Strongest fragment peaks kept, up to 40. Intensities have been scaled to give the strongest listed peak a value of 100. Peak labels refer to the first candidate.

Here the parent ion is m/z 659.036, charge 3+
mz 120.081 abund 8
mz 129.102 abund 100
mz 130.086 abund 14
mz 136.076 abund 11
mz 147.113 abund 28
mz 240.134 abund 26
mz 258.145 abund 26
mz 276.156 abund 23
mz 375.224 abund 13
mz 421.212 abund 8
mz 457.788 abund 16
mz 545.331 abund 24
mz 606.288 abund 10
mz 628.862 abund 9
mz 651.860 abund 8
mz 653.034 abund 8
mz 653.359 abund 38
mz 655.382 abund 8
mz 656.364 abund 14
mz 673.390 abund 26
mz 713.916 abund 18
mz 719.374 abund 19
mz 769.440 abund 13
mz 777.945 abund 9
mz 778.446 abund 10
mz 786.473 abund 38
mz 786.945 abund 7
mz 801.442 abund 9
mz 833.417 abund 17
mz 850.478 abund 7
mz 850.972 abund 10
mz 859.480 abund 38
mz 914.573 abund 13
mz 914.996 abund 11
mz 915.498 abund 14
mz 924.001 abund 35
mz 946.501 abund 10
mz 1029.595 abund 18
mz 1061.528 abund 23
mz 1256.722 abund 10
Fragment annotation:
147.113 y1 +K
276.156 y2 +E
375.224 y3 +V
545.331 y5 +GL
673.390 y6 +Q
786.473 y7 +L
914.573 y8 +K
457.788 y8²⁺
1029.595 y9 +D
1256.722 y11 +NL
628.862 y11²⁺
713.916 y13²⁺ +GI
777.945 y14²⁺ +Q
859.480 y15²⁺ +Y
924.001 y16²⁺ +E
258.145 b2 +KE
421.212 b3 +Y
606.288 b5 +QG
719.374 b6 +I
833.417 b7 +N
946.501 b8 +L
1061.528 b9 +D
651.860 b11²⁺ +KL
850.478 b15²⁺
914.996 b16²⁺ +E
129.102 y1-H2O
130.086 y1-NH3
655.382 y6-H2O
656.364 y6-NH3
769.440 y7-NH3
850.972 y15-NH3²⁺
240.134 b2-H2O
653.034 precursor-H2O³⁺
653.359 precursor-NH3³⁺
136.076 immonium Y
778.446 y14²⁺ M+1
915.498 b16²⁺ M+1
Top candidate: KEYQGINLDKLQGLVEK, secure, 99%
Mods: none
Molecular formula: C88H147N23O28
Theoretical neutral mass: 1974.0786 Da
Matched intensity: 97%
Organism: Cellulophaga lytica
Order taken from the database: G13-L14

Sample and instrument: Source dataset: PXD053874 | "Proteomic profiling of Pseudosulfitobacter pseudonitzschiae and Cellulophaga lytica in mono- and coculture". The study's record names Cellulophaga lytica and Pseudosulfitobacter pseudonitzschiae. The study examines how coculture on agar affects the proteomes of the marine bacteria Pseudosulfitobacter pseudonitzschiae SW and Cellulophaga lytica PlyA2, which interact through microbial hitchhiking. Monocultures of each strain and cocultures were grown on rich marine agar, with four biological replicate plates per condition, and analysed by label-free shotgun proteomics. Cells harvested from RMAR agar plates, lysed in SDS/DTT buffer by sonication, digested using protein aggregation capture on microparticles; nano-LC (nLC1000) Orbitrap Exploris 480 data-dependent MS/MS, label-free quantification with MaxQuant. Sample conditions: material: cells from agar colonies; medium: RMAR agar (1.2% agar). Protease: trypsin. Measured on Orbitrap Exploris 480 (HCD).